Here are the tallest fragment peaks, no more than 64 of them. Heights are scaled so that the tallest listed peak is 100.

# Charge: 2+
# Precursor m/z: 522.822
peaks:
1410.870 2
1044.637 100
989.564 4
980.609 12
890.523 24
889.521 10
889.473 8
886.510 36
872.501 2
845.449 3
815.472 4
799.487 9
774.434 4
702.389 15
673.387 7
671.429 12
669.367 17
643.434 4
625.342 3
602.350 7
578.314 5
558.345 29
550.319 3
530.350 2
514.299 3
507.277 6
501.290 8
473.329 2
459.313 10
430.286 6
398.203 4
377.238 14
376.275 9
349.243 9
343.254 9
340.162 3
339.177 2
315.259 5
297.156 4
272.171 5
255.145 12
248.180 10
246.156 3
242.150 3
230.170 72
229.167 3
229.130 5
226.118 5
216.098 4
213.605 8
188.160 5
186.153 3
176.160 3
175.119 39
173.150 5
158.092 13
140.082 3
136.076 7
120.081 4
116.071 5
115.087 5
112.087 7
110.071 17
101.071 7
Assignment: (tmt)-LSQLQAR
Assignment confidence: 98%
Next best: n/a
Chemical formula: C42[13C]4H82N13[15N]O13
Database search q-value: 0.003
Protein match: Spectrin beta chain, non-erythrocytic 2 (SPTBN2, O15020)
Measured neutral mass: 1043.629 Da
Residues the ladder does not order: none
Interpreted peaks: parent = 1044.637 | cleaved tag = 230.170 | y(1) = 175.119 | b(3) = 558.345 | y(6) = 702.389 | y(1)-NH3 = 158.092 | b(4) = 671.429 | b(5) = 799.487 | b(1) = 343.254 | Imm-R-NH3 = 112.087 | Imm-Q = 101.071 | b(2) = 430.286 | a(1) = 315.259 | y(2)-NH3 = 229.130 | a(4) = 643.434 | y(2) = 246.156 | a(3) = 530.350

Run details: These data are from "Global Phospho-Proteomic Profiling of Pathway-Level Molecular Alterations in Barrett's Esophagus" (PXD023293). The sample is from Homo sapiens. The sample: material: esophageal biopsy; multiplexed: Barrett's esophagus, paired adjacent normal and non-Barrett's control biopsies. The proteins had been digested by trypsin. Spectra from Q Exactive HF-X. Multiply charged fragments may be listed at their singly charged m/z, since the data were charge-deconvoluted.